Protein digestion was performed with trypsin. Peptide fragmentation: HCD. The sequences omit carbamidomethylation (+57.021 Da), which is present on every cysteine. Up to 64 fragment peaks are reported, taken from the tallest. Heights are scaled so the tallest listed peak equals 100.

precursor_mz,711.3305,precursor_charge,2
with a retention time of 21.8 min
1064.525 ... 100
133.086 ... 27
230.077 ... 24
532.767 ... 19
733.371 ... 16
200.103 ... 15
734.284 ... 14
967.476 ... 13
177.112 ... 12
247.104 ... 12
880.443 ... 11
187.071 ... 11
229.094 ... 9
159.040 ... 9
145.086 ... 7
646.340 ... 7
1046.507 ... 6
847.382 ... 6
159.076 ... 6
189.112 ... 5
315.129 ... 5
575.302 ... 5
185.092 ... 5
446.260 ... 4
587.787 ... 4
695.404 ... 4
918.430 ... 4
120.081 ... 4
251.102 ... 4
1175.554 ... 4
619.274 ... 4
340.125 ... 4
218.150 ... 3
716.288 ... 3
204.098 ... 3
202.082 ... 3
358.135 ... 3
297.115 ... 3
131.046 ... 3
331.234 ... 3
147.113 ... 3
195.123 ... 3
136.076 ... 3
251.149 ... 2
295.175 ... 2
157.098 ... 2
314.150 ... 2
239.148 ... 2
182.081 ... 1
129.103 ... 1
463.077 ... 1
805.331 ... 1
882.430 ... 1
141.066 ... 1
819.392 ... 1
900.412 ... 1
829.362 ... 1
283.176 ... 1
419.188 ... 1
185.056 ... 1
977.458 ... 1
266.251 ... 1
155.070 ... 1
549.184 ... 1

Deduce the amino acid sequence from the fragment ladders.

The precursor is at m/z 711.3305, its charge is 2+, and its neutral mass is 1420.646 Da.

For the y series, read from the C-terminus and start from water plus a proton (19.018):
y1 147.113: +128.095 = K
y2 218.150: +71.037 = A
y3 331.234: +113.084 = L/I
y4 446.260: +115.026 = D
y5 575.302: +129.042 = E
y6 646.340: +71.038 = A
y7 733.371: +87.031 = S
y8 880.443: +147.072 = F
y9 967.476: +87.033 = S
y10 1064.525: +97.049 = P
Last y -> MH+ (whole peptide): 357.13 = unidentified residues

b ladder from the N-terminus, baseline proton = 1.007:
b1 159.040: +158.033 = D with the terminal +43.01
b2 230.077: +71.037 = A
b3 358.135: +128.058 = Q

Match: (carb)-DAQPSFSAEDIAK, calculated mass 1420.647 Da. The mass differences alone cannot distinguish L from I.

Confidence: 0.99
Fragment annotation:
120.081  imm. F
129.103  y1-H2O+
131.046  a1+
141.066  SA-H2O internal
147.113  y1+
157.098  PS-CO internal
159.040  b1+
159.076  SA internal
185.092  PS internal
200.103  AQ internal
202.082  a2+
218.150  y2+
230.077  b2+
331.234  y3+
340.125  b3-H2O+
358.135  b3+
446.260  y4+
532.767  y10++
575.302  y5+
587.787  y11-H2O++
619.274  PSFSAE internal
646.340  y6+
733.371  y7+
880.443  y8+
967.476  y9+
1046.507  y10-H2O+
1064.525  y10+
1175.554  y11-NH3+